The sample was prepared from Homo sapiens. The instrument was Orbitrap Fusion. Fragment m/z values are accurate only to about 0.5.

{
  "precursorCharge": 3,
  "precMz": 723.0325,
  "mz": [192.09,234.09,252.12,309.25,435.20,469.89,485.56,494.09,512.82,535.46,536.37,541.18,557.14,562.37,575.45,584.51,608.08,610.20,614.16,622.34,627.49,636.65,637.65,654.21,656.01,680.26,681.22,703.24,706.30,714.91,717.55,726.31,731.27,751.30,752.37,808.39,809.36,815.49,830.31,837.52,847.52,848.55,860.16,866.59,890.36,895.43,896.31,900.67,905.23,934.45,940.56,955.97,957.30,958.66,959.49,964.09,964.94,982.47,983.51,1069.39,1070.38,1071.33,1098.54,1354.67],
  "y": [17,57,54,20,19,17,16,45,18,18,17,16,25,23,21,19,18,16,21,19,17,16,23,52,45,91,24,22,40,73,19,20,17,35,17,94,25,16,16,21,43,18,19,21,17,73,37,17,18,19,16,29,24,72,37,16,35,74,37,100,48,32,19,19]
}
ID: K[+8.0142]DPSK[+8.0142]NQGGGLSSSGAGEGQGPK[+8.0142]
Estimated probability: 0.99
PTMs: a heavy SILAC label on K1, a heavy SILAC label on K5 and a heavy SILAC label on K23 | Chemical formula: C68[13C]18H143N23[15N]6O35 | Calculated monoisotopic mass: 2166.0727 Da | Cleavages seen: 9 of 22 | Source protein: Bifunctional glutamate/proline--tRNA ligase (EPRS1, P07814) | Position in protein: 987-1009 | Stretches of unproven order: K1-S4, K5-L11, G17-E18, G19-Q20, G21-K23
Fragment ions: 234.09 y_2-H2O or b_2-H2O; 252.12 y_2 or b_2; 309.25 y_3; 494.09 y_5; 535.46 y_12^2+; 636.65 b_13^2+; 680.26 y_7; 681.22 y_7 M+1; 751.30 y_8; 752.37 y_8 M+1; 808.39 y_9; 809.36 y_9 M+1; 837.52 b_18^2+; 866.59 y_19^2+; 895.43 y_10; 896.31 y_10 M+1; 958.66 y_21^2+ or b_21^2+; 982.47 y_11; 983.51 y_11 M+1; 1069.39 y_12; 1070.38 y_12 M+1; 1098.54 b_11